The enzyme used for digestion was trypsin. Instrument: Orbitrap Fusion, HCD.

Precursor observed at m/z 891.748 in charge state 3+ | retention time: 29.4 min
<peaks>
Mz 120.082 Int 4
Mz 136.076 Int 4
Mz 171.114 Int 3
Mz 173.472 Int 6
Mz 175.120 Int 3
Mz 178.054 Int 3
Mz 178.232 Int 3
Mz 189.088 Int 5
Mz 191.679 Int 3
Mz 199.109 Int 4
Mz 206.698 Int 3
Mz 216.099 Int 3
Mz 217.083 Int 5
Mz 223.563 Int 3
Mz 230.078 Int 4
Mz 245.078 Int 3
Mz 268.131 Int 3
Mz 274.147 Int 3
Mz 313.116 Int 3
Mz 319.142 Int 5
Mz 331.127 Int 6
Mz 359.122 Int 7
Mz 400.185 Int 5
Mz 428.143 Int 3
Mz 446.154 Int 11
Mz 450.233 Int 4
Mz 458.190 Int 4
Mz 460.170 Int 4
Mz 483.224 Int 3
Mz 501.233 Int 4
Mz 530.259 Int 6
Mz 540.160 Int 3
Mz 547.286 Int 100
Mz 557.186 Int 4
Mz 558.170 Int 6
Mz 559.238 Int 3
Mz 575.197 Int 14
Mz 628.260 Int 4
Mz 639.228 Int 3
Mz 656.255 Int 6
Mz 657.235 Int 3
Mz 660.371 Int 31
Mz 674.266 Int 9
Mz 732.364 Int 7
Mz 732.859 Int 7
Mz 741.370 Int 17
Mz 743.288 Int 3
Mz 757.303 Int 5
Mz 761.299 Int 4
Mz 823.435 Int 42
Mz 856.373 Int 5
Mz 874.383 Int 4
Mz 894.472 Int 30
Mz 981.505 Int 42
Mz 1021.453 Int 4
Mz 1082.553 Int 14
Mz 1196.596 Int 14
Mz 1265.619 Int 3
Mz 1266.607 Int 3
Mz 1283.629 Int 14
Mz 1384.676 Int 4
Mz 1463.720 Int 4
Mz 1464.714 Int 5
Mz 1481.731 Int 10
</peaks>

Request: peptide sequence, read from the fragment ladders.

From precursor m/z 891.748 and charge 3+, the neutral mass comes to 2672.222 Da.

Start at 19.018 (water plus a proton) and follow the y series from the C-terminus:
y1 175.120: +156.102 = R
y? 450.233: +275.113 = a gap that fits F + Q, or K + M(+15.99), or M(+15.99) + Q (order open)
y? 547.286: +97.053 = P
y? 660.371: +113.085 = L/I
y? 823.435: +163.064 = Y
y? 894.472: +71.037 = A
y? 981.505: +87.033 = S
y? 1082.553: +101.048 = T
y? 1196.596: +114.043 = N
y? 1283.629: +87.033 = S
y? 1384.676: +101.047 = T
y? 1481.731: +97.055 = P
Between the last y ion and the whole peptide (MH+): 1191.50 = residues left unassigned

The b series is read from the N-terminus and starts from a proton (1.007):
b2 217.083: +216.076 = a gap that fits D + T, or E + S (order open)
b3 331.127: +114.044 = N
b4 446.154: +115.027 = D
b5 575.197: +129.043 = E
b6 674.266: +99.069 = V
b7 761.299: +87.033 = S
b8 874.383: +113.084 = L/I
b9 1021.453: +147.070 = F

The complement of y 1481.731 lies 171.05 from b 1021.453: a gap that fits G + N (order open)

Sequence with mass gaps: <216.076>NDEVSLF<171.05>PTSNTSAYLP<275.113>R. L = Leu or Ile.

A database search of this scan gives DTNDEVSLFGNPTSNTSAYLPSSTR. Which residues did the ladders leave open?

- DT: calculated 216.075, observed 216.076
- GN: calculated 171.064, observed 171.05
- SST: calculated 275.112, observed 275.113
The peptide's calculated mass is 2672.220 Da.

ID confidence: secure
Annotation: 120.082 [imm(F)]; 136.076 [imm(Y)]; 171.114 [int PT-CO]; 175.120 [y1]; 189.088 [a2]; 199.109 [int PT]; 216.099 [int TN]; 217.083 [b2]; 230.078 [int ND]; 245.078 [int DE]; 274.147 [y5(2+)]; 313.116 [b3-H2O]; 319.142 [int FGN]; 331.127 [b3]; 359.122 [int NDE]; 400.185 [int NPTS]; 428.143 [b4-H2O]; 446.154 [b4]; 450.233 [y4]; 458.190 [int NDEV]; 460.170 [int TNDE]; 501.233 [int PTSNT]; 530.259 [y5-NH3]; 547.286 [y5]; 557.186 [b5-H2O]; 558.170 [b5-NH3]; 575.197 [b5]; 656.255 [b6-H2O]; 657.235 [b6-NH3]; 660.371 [y6]; 674.266 [b6]; 732.364 [y14-H2O(2+)]; 732.859 [y14-NH3(2+)]; 741.370 [y14(2+)]; 743.288 [b7-H2O]; 761.299 [b7]; 823.435 [y7]; 856.373 [b8-H2O]; 874.383 [b8]; 894.472 [y8]; 981.505 [y9]; 1021.453 [b9]; 1082.553 [y10]; 1196.596 [y11]; 1265.619 [y12-H2O]; 1266.607 [y12-NH3]; 1283.629 [y12]; 1384.676 [y13]; 1463.720 [y14-H2O]; 1464.714 [y14-NH3]; 1481.731 [y14]